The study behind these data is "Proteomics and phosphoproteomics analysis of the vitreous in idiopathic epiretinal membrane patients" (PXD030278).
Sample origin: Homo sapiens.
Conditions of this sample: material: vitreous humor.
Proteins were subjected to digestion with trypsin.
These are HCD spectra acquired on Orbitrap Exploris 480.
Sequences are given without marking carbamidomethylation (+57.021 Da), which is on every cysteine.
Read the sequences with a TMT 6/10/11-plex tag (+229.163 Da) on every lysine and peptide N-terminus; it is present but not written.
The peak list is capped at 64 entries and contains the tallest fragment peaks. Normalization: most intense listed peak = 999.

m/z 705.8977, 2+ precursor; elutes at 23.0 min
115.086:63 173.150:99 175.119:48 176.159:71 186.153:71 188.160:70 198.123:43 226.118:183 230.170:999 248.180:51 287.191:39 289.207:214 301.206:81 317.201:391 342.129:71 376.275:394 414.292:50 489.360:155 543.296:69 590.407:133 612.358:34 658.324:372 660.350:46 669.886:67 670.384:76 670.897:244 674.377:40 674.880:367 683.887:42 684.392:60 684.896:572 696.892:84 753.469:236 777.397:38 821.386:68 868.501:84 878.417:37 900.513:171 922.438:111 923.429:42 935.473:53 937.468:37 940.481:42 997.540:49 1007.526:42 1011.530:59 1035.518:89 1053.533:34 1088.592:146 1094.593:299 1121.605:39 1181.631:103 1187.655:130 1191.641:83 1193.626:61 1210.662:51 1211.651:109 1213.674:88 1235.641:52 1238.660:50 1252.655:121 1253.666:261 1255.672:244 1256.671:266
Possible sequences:
1) SPEDYTLK (confidence 0.99)
Molecular formula: C58[13C]8H105N11[15N]2O20 | Monoisotopic mass: 1409.7808 Da | Precursor error: +0.0 ppm | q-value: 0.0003 | Source protein: Cathepsin D (CTSD, P07339) | Residues: 350-357 | Taxon: Homo sapiens | Observed mass: 1409.781 Da | Order not fixed by the main ion series: none
Assigned peaks:
- 230.170: tag ion
- 289.207: a1+
- 317.201: b1+
- 342.129: PED internal
- 376.275: y1+
- 489.360: y2+
- 543.296: b3+
- 590.407: y3+
- 658.324: b4+
- 696.892: parent-H2O++
- 753.469: y4+
- 821.386: b5+
- 868.501: y5+
- 922.438: b6+
- 997.540: y6+
- 1007.526: a7+
- 1035.518: b7+
- 1094.593: y7+